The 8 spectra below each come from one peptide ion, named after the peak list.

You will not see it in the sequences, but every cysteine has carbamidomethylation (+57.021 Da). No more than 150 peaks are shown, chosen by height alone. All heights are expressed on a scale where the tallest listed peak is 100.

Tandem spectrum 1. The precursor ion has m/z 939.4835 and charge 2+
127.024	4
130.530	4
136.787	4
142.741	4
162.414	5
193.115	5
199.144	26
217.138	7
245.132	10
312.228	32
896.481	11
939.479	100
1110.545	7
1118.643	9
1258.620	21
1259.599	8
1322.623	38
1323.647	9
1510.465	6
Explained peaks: 1110.545 [y(10)], 1322.623 [y(12)], 199.144 [b(2)], 312.228 [b(3)], 1258.620 [y(12)-CH4SO], 939.479 [prec 2+], 217.138 [int LM-CO], 245.132 [int LM]
Proposed sequence: VVLMLPDGSLTM[Oxidation]TELDK
Confidence: fairly high
PTMs: oxidation on M12
Elemental formula: C81H140N18O28S2
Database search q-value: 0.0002
Observed mass: 1876.952 Da

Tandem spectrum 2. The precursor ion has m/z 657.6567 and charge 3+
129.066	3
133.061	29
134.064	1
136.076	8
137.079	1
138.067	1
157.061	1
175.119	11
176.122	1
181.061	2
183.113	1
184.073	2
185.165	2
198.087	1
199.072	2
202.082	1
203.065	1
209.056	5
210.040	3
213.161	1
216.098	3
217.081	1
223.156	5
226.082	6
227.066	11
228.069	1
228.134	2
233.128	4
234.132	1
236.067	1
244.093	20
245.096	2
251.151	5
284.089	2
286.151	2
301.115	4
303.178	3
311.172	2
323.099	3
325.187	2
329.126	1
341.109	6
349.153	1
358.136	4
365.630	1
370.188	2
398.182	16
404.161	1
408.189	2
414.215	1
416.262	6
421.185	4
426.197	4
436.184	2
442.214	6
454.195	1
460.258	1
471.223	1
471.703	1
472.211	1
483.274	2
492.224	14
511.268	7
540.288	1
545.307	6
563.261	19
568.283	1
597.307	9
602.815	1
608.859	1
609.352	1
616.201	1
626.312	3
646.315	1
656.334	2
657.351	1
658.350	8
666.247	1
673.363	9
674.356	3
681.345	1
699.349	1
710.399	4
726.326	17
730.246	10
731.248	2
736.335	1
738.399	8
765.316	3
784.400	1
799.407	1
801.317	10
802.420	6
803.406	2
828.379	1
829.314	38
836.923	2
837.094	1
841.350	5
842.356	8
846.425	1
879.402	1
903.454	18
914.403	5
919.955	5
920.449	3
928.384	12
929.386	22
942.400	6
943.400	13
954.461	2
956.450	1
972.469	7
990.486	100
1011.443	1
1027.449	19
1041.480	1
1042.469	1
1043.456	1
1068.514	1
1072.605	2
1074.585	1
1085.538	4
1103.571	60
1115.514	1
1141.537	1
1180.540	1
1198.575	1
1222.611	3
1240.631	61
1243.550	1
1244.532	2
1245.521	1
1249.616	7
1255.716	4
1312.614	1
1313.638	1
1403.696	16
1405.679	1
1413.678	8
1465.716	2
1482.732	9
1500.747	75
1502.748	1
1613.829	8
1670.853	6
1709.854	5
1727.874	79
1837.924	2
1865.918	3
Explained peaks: 175.119 [y(1)], 303.178 [y(2)], 416.262 [y(3)], 545.307 [y(4)], 673.363 [y(5)], 903.454 [y(7)], 990.486 [y(8)], 1103.571 [y(9)], 1240.631 [y(10)], 1403.696 [y(11)], 1500.747 [y(12)], 1613.829 [y(13)], 1670.853 [y(14)], 1727.874 [y(15)], 244.093 [b(2)], 301.115 [b(3)], 358.136 [b(4)], 471.223 [b(5)], 1068.514 [b(10)], 286.151 [y(2)-NH3], 784.400 [y(6)-H2O], 972.469 [y(8)-H2O], 1222.611 [y(10)-H2O], 1482.732 [y(12)-H2O], 1709.854 [y(15)-H2O], 1837.924 [y(16)-H2O], 919.955 [y(16)-NH3 2+], 226.082 [b(2)-H2O], 227.066 [b(2)-NH3], 284.089 [b(3)-NH3], 341.109 [b(4)-NH3], 454.195 [b(5)-NH3], 216.098 [a(2)], 223.156 [int HI-CO], 228.134 [int GGL], 251.151 [int HI], 325.187 [int GGLP], 398.182 [int PYH], 414.215 [int YHI], 511.268 [int LPYH], 699.349 [int PYHIST], 136.076 [imm Y], 137.079 [imm Y iso1], 176.122 [y(1) iso1], 228.069 [b(2)-NH3 iso1], 245.096 [b(2) iso1], 920.449 [y(16)-NH3 2+ iso1]
Proposed sequence: DQGGLPYHISTEQEIQR
Confidence: high
PTMs: none
Elemental formula: C84H131N25O30
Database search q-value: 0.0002
Protein match: UPF0489 protein C5orf22 homolog (LOC113501841, A0A7E5WE09)
Observed mass: 1969.948 Da

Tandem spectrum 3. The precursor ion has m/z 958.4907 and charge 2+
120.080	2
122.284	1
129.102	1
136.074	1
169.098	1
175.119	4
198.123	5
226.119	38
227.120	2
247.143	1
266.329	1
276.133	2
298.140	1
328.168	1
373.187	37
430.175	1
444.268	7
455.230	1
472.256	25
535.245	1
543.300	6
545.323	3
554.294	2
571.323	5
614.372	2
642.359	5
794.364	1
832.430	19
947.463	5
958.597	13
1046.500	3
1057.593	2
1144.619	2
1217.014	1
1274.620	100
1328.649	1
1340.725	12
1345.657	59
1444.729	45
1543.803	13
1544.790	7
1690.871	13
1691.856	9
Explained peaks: 175.119 [y(1)], 545.323 [y(4)], 832.430 [y(7)], 947.463 [y(8)], 1274.620 [y(11)], 1345.657 [y(12)], 1444.729 [y(13)], 1543.803 [y(14)], 1690.871 [y(15)], 226.119 [b(2)], 373.187 [b(3)], 472.256 [b(4)], 571.323 [b(5)], 642.359 [b(6)], 455.230 [b(4)-NH3], 554.294 [b(5)-NH3], 198.123 [a(2)], 169.098 [int AP], 247.143 [int FV], 276.133 [int QF], 328.168 [int PMV], 120.080 [imm F], 227.120 [b(2) iso1]
Proposed sequence: PQFVVAPMVDASELAWR
Confidence: fairly high
PTMs: none
Elemental formula: C88H134N22O24S
Observed mass: 1914.967 Da

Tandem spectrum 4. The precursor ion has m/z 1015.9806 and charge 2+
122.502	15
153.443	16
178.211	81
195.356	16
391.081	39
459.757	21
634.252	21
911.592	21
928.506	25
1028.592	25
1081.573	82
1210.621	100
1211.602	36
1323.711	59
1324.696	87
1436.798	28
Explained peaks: 1081.573 [y(9)], 1210.621 [y(10)], 1323.711 [y(11)], 1436.798 [y(12)]
Proposed sequence: MSDCTLLEGYFLSPLER
Confidence: fairly high
PTMs: only the fixed ones
Elemental formula: C89H139N21O29S2
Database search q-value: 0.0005
Protein match: Protein ABHD18 (LOC113502966, A0A7E5WIK8)
Observed mass: 2029.947 Da

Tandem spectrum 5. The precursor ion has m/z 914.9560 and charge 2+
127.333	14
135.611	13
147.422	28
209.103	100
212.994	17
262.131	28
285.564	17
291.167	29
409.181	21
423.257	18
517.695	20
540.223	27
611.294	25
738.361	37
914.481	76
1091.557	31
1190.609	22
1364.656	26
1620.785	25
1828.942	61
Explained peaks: 291.167 [y(3)], 1091.557 [y(11)], 1190.609 [y(12)], 1620.785 [y(16)], 209.103 [b(2)], 409.181 [b(4)], 540.223 [b(5)], 738.361 [b(7)], 262.131 [b(3)-H2O]
Proposed sequence: HAAEMVVGSGQMVLQSGK
Confidence: fairly high
PTMs: none
Elemental formula: C76H129N23O25S2
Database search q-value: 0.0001
Protein match: Pyrroline-5-carboxylate reductase (LOC113496805, A0A7E5VUL6)
Observed mass: 1827.897 Da

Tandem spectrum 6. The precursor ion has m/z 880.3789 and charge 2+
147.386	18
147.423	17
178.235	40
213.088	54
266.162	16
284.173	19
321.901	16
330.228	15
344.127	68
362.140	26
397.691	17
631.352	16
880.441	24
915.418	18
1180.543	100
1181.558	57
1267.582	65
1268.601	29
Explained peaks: 284.173 [y(2)], 1180.543 [y(9)], 1267.582 [y(10)], 362.140 [b(3)], 266.162 [y(2)-H2O], 213.088 [b(2)-H2O], 344.127 [b(3)-H2O]
Proposed sequence: ETMMSPCTFDYLHK
Confidence: fairly high
PTMs: only the fixed ones
Elemental formula: C76H114N18O24S3
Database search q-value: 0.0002
Observed mass: 1758.743 Da

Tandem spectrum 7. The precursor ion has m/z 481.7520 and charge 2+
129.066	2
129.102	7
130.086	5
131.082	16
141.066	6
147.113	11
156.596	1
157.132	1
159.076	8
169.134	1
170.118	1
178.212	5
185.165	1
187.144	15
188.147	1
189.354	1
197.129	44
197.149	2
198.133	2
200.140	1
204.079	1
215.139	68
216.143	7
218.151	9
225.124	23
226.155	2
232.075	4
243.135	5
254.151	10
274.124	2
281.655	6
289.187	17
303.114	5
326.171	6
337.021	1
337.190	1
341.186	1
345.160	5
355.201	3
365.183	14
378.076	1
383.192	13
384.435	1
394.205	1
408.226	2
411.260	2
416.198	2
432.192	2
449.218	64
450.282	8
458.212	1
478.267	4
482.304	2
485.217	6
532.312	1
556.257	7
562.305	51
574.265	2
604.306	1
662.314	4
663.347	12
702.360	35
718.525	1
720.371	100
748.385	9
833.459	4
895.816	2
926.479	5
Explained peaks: 147.113 [y(1)], 218.151 [y(2)], 289.187 [y(3)], 449.218 [y(4)], 562.305 [y(5)], 281.655 [y(5) 2+], 663.347 [y(6)], 720.371 [y(7)], 833.459 [y(8)], 243.135 [b(2)], 129.102 [y(1)-H2O], 130.086 [y(1)-NH3], 200.140 [y(2)-H2O], 432.192 [y(4)-NH3], 702.360 [y(7)-H2O], 408.226 [y(8)-H2O 2+], 225.124 [b(2)-H2O], 383.192 [b(4)-H2O], 215.139 [a(2)], 131.082 [int GT-CO], 141.066 [int GT-H2O], 159.076 [int GT], 204.079 [int CA-CO], 232.075 [int CA], 274.124 [int IC], 303.114 [int CAA], 345.160 [int ICA], 416.198 [int ICAA], 216.143 [a(2) iso1]
Proposed sequence: ELGTICAAK
Confidence: high
PTMs: only the fixed ones
Elemental formula: C40H71N11O14S
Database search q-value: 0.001
Protein match: Maternal protein tudor-like isoform X1 (LOC113498000, A0A7E5VZE7)
Observed mass: 961.489 Da

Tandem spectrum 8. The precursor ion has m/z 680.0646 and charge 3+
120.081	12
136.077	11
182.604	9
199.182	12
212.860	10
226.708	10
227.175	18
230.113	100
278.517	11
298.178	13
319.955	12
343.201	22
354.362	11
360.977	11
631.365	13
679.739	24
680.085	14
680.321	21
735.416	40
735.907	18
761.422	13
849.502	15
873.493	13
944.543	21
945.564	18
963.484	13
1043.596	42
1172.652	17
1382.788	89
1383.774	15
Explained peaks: 873.493 [y(7)], 944.543 [y(8)], 1043.596 [y(9)], 1172.652 [y(10)], 1382.788 [y(12)], 735.416 [y(13) 2+], 230.113 [b(2)], 343.201 [b(3)], 849.502 [b(8)-NH3], 199.182 [int II-CO], 227.175 [int II], 298.178 [int LSP]
Proposed sequence: TQIILSPIEVAIEDIQKK
Confidence: fairly high
PTMs: none
Elemental formula: C92H160N22O29
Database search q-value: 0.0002
Protein match: Dedicator of cytokinesis protein 7 isoform X1 (LOC113501546, A0A7E5WCS8)
Observed mass: 2037.172 Da

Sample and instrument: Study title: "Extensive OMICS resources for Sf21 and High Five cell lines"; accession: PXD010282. The study's record names Spodoptera frugiperda and Trichoplusia ni. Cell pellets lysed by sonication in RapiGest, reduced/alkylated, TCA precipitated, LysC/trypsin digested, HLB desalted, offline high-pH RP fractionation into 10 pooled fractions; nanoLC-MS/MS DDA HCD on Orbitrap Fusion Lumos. Digestion protease: trypsin. Where isotope peaks gave a fragment's charge, it was converted to its singly charged m/z.